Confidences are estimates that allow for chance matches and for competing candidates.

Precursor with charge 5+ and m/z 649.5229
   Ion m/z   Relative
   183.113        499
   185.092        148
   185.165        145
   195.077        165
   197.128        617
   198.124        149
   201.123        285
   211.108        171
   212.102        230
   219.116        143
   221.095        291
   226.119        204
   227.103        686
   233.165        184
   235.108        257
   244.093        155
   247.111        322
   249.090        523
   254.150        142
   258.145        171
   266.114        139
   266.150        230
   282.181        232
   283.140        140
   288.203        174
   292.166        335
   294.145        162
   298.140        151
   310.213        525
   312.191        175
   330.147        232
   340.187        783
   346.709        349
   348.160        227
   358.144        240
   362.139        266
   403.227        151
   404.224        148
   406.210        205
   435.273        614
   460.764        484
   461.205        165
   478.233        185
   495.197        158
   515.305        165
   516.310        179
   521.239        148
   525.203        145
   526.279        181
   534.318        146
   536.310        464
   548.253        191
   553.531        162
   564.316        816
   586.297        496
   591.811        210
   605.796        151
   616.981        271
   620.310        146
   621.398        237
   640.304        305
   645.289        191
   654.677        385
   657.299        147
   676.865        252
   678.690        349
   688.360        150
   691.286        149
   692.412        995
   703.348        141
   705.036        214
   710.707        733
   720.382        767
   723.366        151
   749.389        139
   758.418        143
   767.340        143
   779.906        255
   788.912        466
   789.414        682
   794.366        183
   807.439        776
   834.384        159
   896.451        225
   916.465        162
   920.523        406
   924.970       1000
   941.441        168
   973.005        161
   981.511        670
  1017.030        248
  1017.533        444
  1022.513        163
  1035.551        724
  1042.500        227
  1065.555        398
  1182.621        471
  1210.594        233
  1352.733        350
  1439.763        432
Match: M(ox)TVM(ox)VDYKNPALGSQHSGLFDLDKEFLR 99%
Formula: C143H223N37O45S2 | Precursor mass error: +1.3 ppm | Bonds covered: 19 of 27 | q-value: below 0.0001 | From protein: Bifunctional enzyme LpxC/FabZ (lpxC/fabZ, Q8KBX0) | Taxon: Chlorobaculum tepidum | Measured neutral mass: 3242.578 Da | Stretches of unproven order: M1-T2, V5-N9, S14-Q15, G18-L19, L27-R28
Identified fragments: 183.113 (internal TV-H2O), 185.092 (b2-CH4SO), 201.123 (internal TV), 212.102 (internal NP), 219.116 (internal VM(ox)-CO), 221.095 (a2), 247.111 (internal VM(ox)), 249.090 (b2), 258.145 (internal KE), 282.181 (internal PAL), 283.140 (internal NPA), 288.203 (y2), 292.166 (internal YK), 330.147 (b3-H2O), 346.709 (y5++), 348.160 (b3), 362.139 (internal M(ox)VD), 404.224 (y6++), 406.210 (internal YKN), 435.273 (y3), 460.764 (y7++), 461.205 (internal VM(ox)VD), 495.197 (b4), 521.239 (internal DYKN), 525.203 (internal M(ox)VDY), 526.279 (y13+++), 564.316 (y4), 591.811 (y9++), 616.981 (y16+++), 645.289 (b6-CH4SO), 654.677 (y17+++), 676.865 (y11++), 691.286 (b6-H2O), 692.412 (y5), 710.707 (y19+++), 720.382 (y12++), 779.906 (y13-H2O++), 788.912 (y13++), 789.414 (y13++ 13C), 807.439 (y6), 896.451 (y15++), 920.523 (y7), 924.970 (y16++), 973.005 (y17-NH3++), 981.511 (y17++), 1017.030 (y18++), 1017.533 (y8-H2O), 1035.551 (y8), 1065.555 (y19++), 1182.621 (y9), 1352.733 (y11), 1439.763 (y12)

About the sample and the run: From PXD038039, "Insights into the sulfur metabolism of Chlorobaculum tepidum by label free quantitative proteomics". This sample is of Chlorobaculum tepidum TLS origin. Proteolysis was carried out with trypsin. Tandem mass spectra were obtained by HCD.